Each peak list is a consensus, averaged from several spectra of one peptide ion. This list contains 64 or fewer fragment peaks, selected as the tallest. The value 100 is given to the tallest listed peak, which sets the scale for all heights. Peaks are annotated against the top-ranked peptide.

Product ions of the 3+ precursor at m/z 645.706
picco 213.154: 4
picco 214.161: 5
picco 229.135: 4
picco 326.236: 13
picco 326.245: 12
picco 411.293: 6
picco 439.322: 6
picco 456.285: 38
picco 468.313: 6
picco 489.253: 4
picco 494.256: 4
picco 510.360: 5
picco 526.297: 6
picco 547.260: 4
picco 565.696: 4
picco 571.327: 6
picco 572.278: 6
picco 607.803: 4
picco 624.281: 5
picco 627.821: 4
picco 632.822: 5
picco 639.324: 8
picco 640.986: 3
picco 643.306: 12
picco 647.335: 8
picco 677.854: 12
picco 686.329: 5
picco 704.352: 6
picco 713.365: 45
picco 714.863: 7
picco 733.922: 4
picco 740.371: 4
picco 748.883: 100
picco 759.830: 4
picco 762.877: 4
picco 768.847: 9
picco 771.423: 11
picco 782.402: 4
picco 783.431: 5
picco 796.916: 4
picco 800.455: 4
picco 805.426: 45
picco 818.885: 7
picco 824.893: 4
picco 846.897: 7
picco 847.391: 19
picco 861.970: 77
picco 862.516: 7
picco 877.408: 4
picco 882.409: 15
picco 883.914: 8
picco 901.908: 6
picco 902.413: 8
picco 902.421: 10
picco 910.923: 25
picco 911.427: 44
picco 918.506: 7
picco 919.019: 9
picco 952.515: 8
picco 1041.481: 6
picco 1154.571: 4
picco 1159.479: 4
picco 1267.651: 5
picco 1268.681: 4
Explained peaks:
y4	456.285
y7	771.423
y12²⁺	677.854
y13²⁺	713.365
y14²⁺	748.883
y15²⁺	805.426
y16²⁺	861.970
y17²⁺	918.506
b2	213.154
b3	326.245
b4	439.322
b5	510.360
y13-H2O²⁺	704.352
y14-NH3²⁺	740.371
y15-NH3²⁺	796.916
int(LLIA)	411.293
y17²⁺ iso1	919.019
Candidates:
#1 VLLIAATNRPDSIDPALR (0.99)
Modified residues: none; Bond coverage: 8 of 17

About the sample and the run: organism=Zea mays. Tandem mass spectra were obtained by CID.